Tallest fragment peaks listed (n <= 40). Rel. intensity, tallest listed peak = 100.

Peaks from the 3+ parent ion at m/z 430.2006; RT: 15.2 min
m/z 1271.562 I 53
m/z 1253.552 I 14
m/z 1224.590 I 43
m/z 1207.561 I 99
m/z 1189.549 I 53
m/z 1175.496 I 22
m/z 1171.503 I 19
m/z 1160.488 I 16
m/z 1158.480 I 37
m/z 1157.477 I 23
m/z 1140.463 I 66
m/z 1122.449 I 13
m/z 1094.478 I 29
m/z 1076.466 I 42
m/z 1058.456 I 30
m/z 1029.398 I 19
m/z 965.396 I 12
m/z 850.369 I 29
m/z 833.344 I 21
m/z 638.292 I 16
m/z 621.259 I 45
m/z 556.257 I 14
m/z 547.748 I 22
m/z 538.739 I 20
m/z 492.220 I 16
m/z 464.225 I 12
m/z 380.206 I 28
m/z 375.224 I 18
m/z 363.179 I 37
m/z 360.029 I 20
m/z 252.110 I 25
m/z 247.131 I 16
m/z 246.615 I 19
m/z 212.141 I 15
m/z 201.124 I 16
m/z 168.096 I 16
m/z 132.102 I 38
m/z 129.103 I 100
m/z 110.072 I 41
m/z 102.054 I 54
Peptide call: KNHEEEM(ox)KDL
Confidence: very high
Formula: C52H85N15O21S; Mass error: +2.7 ppm; Intensity explained: 38%; Backbone bonds with an ion: 6 of 9; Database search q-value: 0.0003; From protein: Keratin, type I cytoskeletal 10 (KRT10, P13645); Position in protein: 285-294; Precursor neutral mass: 1287.580 Da; Residues the ladder does not order: N2-H3, E6-M7
Annotated peaks: 102.054 imm(E), 110.072 imm(H), 132.102 y1, 246.615 b4-NH3++, 247.131 y2, 363.179 b3-NH3, 375.224 y3, 380.206 b3, 492.220 b4-NH3, 621.259 b5-NH3, 638.292 b5, 850.369 b7-CH4SO, 1140.463 b9-NH3, 1157.477 b9, 1160.488 y9

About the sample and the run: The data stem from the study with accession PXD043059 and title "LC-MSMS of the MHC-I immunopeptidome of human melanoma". The sample was sourced from Homo sapiens. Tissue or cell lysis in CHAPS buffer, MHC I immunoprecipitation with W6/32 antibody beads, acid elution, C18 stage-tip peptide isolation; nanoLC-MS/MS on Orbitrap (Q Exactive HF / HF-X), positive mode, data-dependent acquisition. The sample: extract: MHC class I immunoprecipitated peptides. Prep note: protease digestion skipped.